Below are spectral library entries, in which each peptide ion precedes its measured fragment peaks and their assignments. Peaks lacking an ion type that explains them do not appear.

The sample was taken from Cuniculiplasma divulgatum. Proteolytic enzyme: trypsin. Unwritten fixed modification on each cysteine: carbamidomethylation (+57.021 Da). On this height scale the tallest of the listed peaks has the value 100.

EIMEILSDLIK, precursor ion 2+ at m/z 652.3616
1. mz 215.136 intensity 18 [a_2]
2. mz 243.132 intensity 8 [b_2]
3. mz 316.151 intensity 4 [int. LSD]
4. mz 356.163 intensity 4 [b_3-H2O]
5. mz 374.171 intensity 4 [b_3]
6. mz 429.234 intensity 3 [int. ILSD]
7. mz 485.207 intensity 7 [b_4-H2O]
8. mz 488.303 intensity 2 [y_4]
9. mz 503.215 intensity 3 [b_4]
10. mz 575.339 intensity 16 [y_5]
11. mz 598.294 intensity 5 [b_5-H2O]
12. mz 616.299 intensity 4 [b_5]
13. mz 688.426 intensity 32 [y_6]
14. mz 801.509 intensity 23 [y_7]
15. mz 930.555 intensity 21 [y_8]
16. mz 1061.602 intensity 17 [y_9]
17. mz 1303.717 intensity 100 [precursor]
Confidence: firm

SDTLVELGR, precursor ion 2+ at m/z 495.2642
1. mz 286.102 intensity 11 [b_3-H2O]
2. mz 304.111 intensity 15 [b_3]
3. mz 345.221 intensity 16 [y_3]
4. mz 474.264 intensity 56 [y_4]
5. mz 573.337 intensity 100 [y_5]
6. mz 686.423 intensity 73 [y_6]
7. mz 787.472 intensity 17 [y_7]
8. mz 989.524 intensity 40 [precursor]
Confidence: firm